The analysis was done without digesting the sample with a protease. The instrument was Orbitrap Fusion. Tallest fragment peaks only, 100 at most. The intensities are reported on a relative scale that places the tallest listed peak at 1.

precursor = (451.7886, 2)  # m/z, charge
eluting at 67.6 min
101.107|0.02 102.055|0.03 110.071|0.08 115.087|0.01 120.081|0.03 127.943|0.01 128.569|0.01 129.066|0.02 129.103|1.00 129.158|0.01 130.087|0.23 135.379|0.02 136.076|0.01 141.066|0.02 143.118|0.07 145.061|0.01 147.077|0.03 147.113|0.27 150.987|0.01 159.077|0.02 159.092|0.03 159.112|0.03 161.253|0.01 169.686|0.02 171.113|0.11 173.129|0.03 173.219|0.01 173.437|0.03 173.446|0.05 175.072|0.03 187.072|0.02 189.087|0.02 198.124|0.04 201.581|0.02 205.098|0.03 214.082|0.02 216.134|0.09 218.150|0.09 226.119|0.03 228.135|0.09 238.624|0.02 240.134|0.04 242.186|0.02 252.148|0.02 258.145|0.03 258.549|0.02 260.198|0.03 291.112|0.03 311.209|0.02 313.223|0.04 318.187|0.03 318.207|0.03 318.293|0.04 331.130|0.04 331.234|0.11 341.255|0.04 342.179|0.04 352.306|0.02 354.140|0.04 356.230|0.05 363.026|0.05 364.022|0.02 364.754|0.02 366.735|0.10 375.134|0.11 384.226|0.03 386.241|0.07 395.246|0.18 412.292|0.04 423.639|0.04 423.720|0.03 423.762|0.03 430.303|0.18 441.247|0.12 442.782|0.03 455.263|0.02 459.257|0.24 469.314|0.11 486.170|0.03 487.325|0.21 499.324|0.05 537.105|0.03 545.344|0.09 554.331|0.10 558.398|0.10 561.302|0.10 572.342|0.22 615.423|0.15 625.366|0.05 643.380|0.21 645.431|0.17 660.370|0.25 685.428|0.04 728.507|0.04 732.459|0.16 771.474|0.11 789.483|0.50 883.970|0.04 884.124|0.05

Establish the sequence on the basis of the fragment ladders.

Precursor (2+) at m/z 451.7886: neutral mass 901.563 Da.

y series, read from the C-terminus, starting from water plus a proton (19.018):
y1 147.113: +128.095 = K
y2 218.150: +71.037 = A
y3 331.234: +113.084 = L/I
y4 430.303: +99.069 = V
y5 558.398: +128.095 = K
y6 645.431: +87.033 = S
y7 732.459: +87.028 = S
y8 789.483: +57.024 = G
Between the last y ion and the whole peptide (MH+): 113.09 = L/I

In the b series, reading runs from the N-terminus and begins at a proton (1.007):
b2 171.113: +170.106 = tentatively A + V, or G + L/I, order unknown
b3 258.145: +87.032 = S
b 572.342: +314.197 = unidentified residues
b 685.428: +113.086 = L/I
Last b ion to MH+ minus water: 199.13 = tentatively A + K, order unknown

Matched peptide: LGSSKVLAK. Calculated mass: 901.560 Da. The steps do not tell L from I, so the letters chosen there are not shown by the ladders.

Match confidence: 99%
Labelled peaks: 129.103 -> y1-H2O | 789.483 -> y8 | 147.113 -> y1 | 130.087 -> y1-NH3 | 572.342 -> b6 | 430.303 -> y4 | 395.246 -> y8++ | 645.431 -> y6 | 732.459 -> y7 | 171.113 -> b2 | 771.474 -> y8-H2O | 331.234 -> y3 | 558.398 -> y5 | 554.331 -> b6-H2O | 366.735 -> y7++ | 218.150 -> y2 | 216.134 -> internal SK | 228.135 -> b5-H2O++ | 143.118 -> a2 | 386.241 -> y8-H2O++ | 685.428 -> b7 | 240.134 -> b3-H2O | 341.255 -> internal KVL | 198.124 -> internal SK-H2O | 313.223 -> y3-H2O | 412.292 -> y4-H2O | 147.077 -> internal SS-CO | 258.145 -> b3 | 442.782 -> prec-H2O++ | 175.072 -> internal SS | 455.263 -> b5-H2O | 101.107 -> immonium K | 145.061 -> internal GS